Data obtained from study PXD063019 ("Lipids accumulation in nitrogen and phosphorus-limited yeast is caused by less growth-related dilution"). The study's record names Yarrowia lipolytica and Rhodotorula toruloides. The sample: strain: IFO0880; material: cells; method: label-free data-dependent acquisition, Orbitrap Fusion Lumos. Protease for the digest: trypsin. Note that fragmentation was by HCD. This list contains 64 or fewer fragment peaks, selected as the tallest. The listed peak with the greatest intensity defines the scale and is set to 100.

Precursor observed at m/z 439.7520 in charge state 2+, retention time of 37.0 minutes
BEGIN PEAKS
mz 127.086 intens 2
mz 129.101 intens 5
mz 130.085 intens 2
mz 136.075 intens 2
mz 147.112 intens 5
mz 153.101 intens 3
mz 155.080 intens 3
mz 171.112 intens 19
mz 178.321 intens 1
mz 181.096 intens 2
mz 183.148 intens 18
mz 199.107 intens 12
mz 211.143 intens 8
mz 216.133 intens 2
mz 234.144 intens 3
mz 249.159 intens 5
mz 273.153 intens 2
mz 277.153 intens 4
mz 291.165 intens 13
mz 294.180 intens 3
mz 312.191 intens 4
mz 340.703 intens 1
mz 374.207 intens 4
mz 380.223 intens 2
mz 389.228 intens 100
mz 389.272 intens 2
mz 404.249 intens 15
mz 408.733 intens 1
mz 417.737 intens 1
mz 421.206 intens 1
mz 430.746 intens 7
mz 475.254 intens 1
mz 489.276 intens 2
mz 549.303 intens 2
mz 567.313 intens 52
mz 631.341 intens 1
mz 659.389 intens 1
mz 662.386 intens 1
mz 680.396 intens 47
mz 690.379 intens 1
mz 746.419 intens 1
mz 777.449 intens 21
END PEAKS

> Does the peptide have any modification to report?
The answer is no.

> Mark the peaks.
129.101 (y1-H2O), 130.085 (y1-NH3), 136.075 (Imm-Y), 147.112 (y1), 171.112 (a2), 181.096 (b2-H2O), 183.148 (int. PI-CO), 199.107 (b2), 211.143 (int. PI), 216.133 (y2-H2O), 234.144 (y2), 249.159 (int. IY-CO), 273.153 (y3-H2O), 277.153 (int. IY), 291.165 (y3), 294.180 (b3-H2O), 312.191 (b3), 340.703 (y6++), 374.207 (int. PIY), 380.223 (y7-H2O++), 389.228 (y7++), 404.249 (y4), 421.206 (int. YLGS), 430.746 (precursor-H2O++), 475.254 (b4), 549.303 (y5-H2O), 567.313 (y5), 631.341 (int. PIYLGS), 662.386 (y6-H2O), 680.396 (y6), 777.449 (y7)

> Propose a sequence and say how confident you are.
TPIYLGSK
How sure: 99%
Not ruled out: n/a

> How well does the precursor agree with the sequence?
m/z calculated: 439.7527. Resulting error: -1.7 ppm.